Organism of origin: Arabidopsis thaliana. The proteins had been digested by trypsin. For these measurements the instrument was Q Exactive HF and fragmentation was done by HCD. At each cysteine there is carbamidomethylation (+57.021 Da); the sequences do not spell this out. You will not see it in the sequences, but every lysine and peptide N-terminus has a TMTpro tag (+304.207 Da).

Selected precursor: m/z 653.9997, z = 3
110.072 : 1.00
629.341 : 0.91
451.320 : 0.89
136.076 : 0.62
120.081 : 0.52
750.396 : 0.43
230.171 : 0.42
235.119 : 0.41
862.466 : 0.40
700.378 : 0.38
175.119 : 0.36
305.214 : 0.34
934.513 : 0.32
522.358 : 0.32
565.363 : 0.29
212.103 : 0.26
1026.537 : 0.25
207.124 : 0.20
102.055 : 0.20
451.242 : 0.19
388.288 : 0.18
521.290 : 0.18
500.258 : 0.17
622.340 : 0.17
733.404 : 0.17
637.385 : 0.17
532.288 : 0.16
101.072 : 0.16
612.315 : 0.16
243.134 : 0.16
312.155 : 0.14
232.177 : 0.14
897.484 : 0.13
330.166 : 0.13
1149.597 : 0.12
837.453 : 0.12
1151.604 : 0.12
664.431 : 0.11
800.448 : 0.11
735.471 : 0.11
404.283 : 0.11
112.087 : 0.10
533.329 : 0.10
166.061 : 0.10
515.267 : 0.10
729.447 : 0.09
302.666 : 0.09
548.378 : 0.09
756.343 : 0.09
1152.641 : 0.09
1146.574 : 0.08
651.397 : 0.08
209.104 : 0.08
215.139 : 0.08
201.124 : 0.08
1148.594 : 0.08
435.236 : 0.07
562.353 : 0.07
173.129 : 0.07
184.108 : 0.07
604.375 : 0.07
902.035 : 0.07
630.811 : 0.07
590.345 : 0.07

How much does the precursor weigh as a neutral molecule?
The m/z less the proton mass (1.00728), all multiplied by 3, is 1958.977 Da.

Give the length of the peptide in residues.
Its length is 14 residues.

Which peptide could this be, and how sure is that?
SETQFEPHAPPPYR
Match confidence: very high, 99%

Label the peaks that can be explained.
110.072 imm. H
629.341 y5
136.076 imm. Y
120.081 imm. F
750.396 b4
700.378 y6
175.119 y1
305.214 whole tag
102.055 imm. E
521.290 b2
622.340 b3
532.288 y4
101.072 imm. Q
612.315 y5-17
112.087 imm. R-17
515.267 y4-17
435.236 y3
630.811 b8^2

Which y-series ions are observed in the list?
y1, y3, y4, y5 and y6.

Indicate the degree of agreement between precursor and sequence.
The theoretical value, m/z 654.0010, yields a relative error of -2.0 ppm.